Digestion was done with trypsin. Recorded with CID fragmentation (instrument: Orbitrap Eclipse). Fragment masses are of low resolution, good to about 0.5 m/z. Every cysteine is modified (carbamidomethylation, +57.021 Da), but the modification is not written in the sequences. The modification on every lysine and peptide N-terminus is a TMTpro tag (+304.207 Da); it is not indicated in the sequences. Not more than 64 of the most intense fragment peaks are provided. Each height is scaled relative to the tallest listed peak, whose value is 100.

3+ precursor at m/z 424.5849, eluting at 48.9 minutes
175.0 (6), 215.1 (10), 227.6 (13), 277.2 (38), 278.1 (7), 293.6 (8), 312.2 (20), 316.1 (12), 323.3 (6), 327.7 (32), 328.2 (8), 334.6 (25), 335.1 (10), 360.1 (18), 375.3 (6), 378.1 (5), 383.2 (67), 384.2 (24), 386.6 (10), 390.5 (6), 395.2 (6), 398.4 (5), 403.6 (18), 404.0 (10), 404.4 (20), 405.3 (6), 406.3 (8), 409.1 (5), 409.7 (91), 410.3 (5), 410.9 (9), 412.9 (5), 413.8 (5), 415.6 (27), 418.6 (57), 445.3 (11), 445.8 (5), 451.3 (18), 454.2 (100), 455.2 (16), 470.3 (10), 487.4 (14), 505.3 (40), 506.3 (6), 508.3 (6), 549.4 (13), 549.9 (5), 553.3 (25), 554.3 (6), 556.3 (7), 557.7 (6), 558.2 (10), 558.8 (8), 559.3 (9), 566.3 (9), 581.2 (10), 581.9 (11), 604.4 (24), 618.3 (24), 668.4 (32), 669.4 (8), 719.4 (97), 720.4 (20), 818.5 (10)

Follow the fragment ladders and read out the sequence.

The precursor has m/z 424.5849 and charge 3+, which gives a neutral mass of 1270.733 Da.

Beginning at water plus a proton (19.018), read the y ions from the C-terminus:
y1 175.0: +156.0 = R
y2 312.2: +137.2 = H
y3 383.2: +71.0 = A
y4 454.2: +71.0 = A
y5 553.3: +99.1 = V
y6 668.4: +115.1 = D
The whole peptide (MH+) lies 603.3 above the last y ion, matching perhaps L/I + W, after taking off the terminal +304.21 (order unknown)

The b series goes from the N-terminus, and its starting value is a proton (1.007):
b1 404.4: +403.4 = V with the terminal +304.21
b2 505.3: +100.9 = T
b3 604.4: +99.1 = V
b4 719.4: +115.0 = D
b5 818.5: +99.1 = V

Spectrum assigned to VTVDVAAHR (calc. 1270.732 Da).

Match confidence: 99%
Ion assignments: 454.2 -> y4, 719.4 -> b4, 409.7 -> b5^2, 383.2 -> y3, 418.6 -> prec-H2O^3, 505.3 -> b2, 277.2 -> y5^2, 668.4 -> y6, 553.3 -> y5, 334.6 -> y6^2, 604.4 -> b3, 720.4 -> b4 isotope, 404.4 -> b1, 312.2 -> y2, 360.1 -> b4^2, 455.2 -> y4 isotope, 487.4 -> b2-H2O, 549.4 -> b8^2, 227.6 -> y4^2, 445.3 -> b6^2, 818.5 -> b5, 669.4 -> y6 isotope, 506.3 -> b2 isotope, 405.3 -> b1 isotope, 175.0 -> y1, 554.3 -> y5 isotope